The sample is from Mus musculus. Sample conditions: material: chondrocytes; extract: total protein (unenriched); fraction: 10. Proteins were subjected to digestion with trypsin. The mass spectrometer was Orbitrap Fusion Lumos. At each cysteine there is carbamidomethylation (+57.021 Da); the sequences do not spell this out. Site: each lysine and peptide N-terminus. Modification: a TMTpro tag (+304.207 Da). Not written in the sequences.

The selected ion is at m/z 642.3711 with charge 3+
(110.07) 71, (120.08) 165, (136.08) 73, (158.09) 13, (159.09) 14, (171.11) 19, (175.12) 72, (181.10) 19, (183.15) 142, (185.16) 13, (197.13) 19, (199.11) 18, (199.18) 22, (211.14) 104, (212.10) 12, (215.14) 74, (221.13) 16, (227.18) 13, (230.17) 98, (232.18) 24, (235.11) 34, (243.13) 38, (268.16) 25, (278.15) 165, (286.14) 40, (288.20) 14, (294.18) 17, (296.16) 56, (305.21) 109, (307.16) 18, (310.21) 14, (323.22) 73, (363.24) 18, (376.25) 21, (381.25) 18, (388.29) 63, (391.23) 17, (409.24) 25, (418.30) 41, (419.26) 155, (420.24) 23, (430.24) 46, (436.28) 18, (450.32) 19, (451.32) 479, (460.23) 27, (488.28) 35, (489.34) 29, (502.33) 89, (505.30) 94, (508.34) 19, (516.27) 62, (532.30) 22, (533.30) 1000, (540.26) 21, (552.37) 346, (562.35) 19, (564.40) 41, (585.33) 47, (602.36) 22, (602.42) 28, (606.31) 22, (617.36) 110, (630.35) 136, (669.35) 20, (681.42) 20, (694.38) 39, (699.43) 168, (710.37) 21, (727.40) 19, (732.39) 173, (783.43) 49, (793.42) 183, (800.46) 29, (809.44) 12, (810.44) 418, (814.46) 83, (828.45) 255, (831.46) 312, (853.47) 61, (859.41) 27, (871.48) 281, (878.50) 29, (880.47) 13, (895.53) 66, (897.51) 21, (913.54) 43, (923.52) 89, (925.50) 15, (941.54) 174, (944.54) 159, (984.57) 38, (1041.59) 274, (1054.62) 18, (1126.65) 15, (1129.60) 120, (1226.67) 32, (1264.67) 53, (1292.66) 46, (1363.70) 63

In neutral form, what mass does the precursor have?
Taking the proton mass 1.00728 off the m/z and then multiplying by 3 gives 1924.091 Da.

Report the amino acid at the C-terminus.
Lysine, symbol K.

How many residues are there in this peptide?
Length: 12 residues.

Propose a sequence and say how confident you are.
NNPPTLIGDFTK, probability 0.99

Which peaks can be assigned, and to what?
y1 451.32 | y2 552.37 | y3 699.43 | y4 814.46 | y5 871.48 | y6 984.57 | b1 419.26 | b2 533.30 | b3 630.35 | b4 727.40 | b5 828.45 | b6 941.54 | b7 1054.62 | b9 1226.67 | y3-H2O 681.42 | y5-H2O 853.47 | b2-NH3 516.27 | b5-H2O 810.44 | b6-H2O 923.52 | a2 505.30 | a3 602.36 | a5 800.46 | a6 913.54 | int. IG 171.11 | int. PT-H2O 181.10 | int. TL-H2O 197.13 | int. PT 199.11 | int. LI-CO 199.18 | int. NP 212.10 | int. TL 215.14 | int. LI 227.18 | int. PPT-H2O 278.15 | int. IGD 286.14 | int. PPT 296.16 | int. PPTL 409.24 | imm(F) 120.08 | whole tag 305.21

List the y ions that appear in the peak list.
y1, y2, y3, y4, y5 and y6.

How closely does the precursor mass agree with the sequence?
The computed m/z is 642.3711; the error is therefore 0.0 ppm.

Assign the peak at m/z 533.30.
The peak at m/z 533.30 belongs to b2, i.e. the first 2 residues (NN), charge 1+.

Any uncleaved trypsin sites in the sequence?
It has none.